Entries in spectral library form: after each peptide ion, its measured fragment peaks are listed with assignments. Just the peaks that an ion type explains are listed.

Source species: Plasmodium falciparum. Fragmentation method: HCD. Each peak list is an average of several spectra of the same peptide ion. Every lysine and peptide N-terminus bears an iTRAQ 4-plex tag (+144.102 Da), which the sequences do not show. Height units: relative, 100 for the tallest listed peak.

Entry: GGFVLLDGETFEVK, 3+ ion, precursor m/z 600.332
145.11	12	cleaved tag
173.06	5	int. DG
187.07	8	int. GE
201.12	4	int. LD-CO
221.13	21	int. TF-CO
229.12	9	int. LD
249.12	13	int. TF
259.15	4	b2
277.12	8	int. FE
291.22	100	y1
302.10	5	int. DGE
378.23	22	a3
390.29	59	y2
406.22	61	b3
477.30	20	a4
501.32	23	y3-H2O
505.29	87	b4
519.33	24	y3
590.38	6	a5
618.38	47	b5
666.40	15	y4
731.46	6	b6
767.45	7	y5
846.49	7	b7
Assignment confidence: near certain

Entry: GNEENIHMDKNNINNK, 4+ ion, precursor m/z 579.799
110.07	94	imm(H)
145.11	17	cleaved tag
202.13	6	b1
269.11	6	int. HM
291.22	32	y1
316.17	15	b2
387.25	5	y2-H2O
388.23	9	y2-NH3
405.26	21	y2
417.22	11	a3
445.22	36	b3
469.73	7	b7²⁺
501.29	6	y3-H2O
502.28	15	y3-NH3
519.30	32	y3
546.27	5	a4
558.33	8	y7-NH3²⁺
562.27	7	b12³⁺
566.84	25	y7²⁺
574.26	47	b4
616.32	5	int. DKNN
624.35	10	y8²⁺
632.39	7	y4
660.31	8	a5
671.28	9	b5-NH3
681.36	9	y9-NH3²⁺
688.30	100	b5
689.87	23	y9²⁺
758.40	12	y10²⁺
773.39	10	a6
801.39	29	b6
860.47	5	y6
Assignment confidence: near certain

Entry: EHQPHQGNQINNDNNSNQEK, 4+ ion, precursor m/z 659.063
101.07	14	imm(Q)
110.07	41	imm(H)
145.11	22	cleaved tag
184.07	19	int. NS-H2O
202.08	15	int. NS
229.09	30	int. NN
230.08	22	int. ND
291.22	100	y1
402.25	27	y2-H2O
411.21	14	b2
420.26	44	y2
451.23	16	b6²⁺
531.29	30	y3-NH3
536.76	37	b8²⁺
539.27	46	b3
548.32	15	y3
592.28	13	b9-NH3²⁺
600.79	95	b9²⁺
657.33	21	b10²⁺
662.36	25	y4
714.35	21	b11²⁺
749.40	24	y5
773.39	14	b5
Assignment confidence: near certain